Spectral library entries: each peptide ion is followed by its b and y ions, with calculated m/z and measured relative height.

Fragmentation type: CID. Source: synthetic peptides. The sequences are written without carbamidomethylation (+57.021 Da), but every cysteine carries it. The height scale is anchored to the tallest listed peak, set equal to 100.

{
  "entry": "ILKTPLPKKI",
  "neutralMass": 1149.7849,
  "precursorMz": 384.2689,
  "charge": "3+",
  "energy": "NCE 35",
  "mass_to_charge": [227.18,228.66,243.18,260.20,277.19,333.73,348.24,355.27,388.29,398.77,446.30,456.32,462.82,485.34,510.35,519.36,553.37,598.43,666.45,695.48,796.53],
  "ab": [17,1,12,5,9,10,2,2,2,12,1,2,95,42,11,100,7,1,4,9,5],
  "assignment": ["b2","b4++","y4++","y2","b5++","b6++","y6++","b3","y3","y7++","b8++","b4","y8++","y4","b9++","y9++","b5","y5","b6","y6","y7"]
}

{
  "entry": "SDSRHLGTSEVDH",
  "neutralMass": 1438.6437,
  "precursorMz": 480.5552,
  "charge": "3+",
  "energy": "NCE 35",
  "mass_to_charge": [156.08,203.07,271.10,292.13,293.63,344.15,348.67,370.17,377.19,427.71,429.20,446.20,471.23,497.73,499.21,535.75,575.78,583.26,585.28,586.25,619.30,642.79,676.81,687.29,696.34,744.32,753.36,854.41,857.40],
  "ab": [14,3,9,11,2,3,38,8,26,23,48,8,25,3,8,18,5,52,9,29,45,100,5,17,8,35,3,2,3],
  "assignment": ["y1","b2","y2","b5++","y5++","y6++","b6++","y3","b7++","b8++","y8++","b4","b9++","y9++","y4","b10++","y10++","b5","b11++","y5","y11++","b12++","y12++","y6","b6","y7","b7","b8","y8"]
}

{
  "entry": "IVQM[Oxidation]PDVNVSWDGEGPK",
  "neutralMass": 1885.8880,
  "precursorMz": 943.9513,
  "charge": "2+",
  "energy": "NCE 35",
  "mass_to_charge": [301.19,341.22,487.25,488.25,602.28,700.33,773.85,788.36,799.40,837.88,875.39,887.41,913.44,974.46,1012.51,1088.50,1099.55,1187.57,1285.62,1302.60,1399.65,1400.65,1546.68,1586.72],
  "ab": [4,10,9,27,8,11,20,9,12,58,40,5,14,11,16,34,3,6,2,3,100,87,11,3],
  "assignment": ["y3","b3","y5","b4","y6","b6","y14++","y7","b7","y15++","y8","y16++","b8","y9","b9","y10","b10","y11","b11","y12","y13","b12","y14","b14"]
}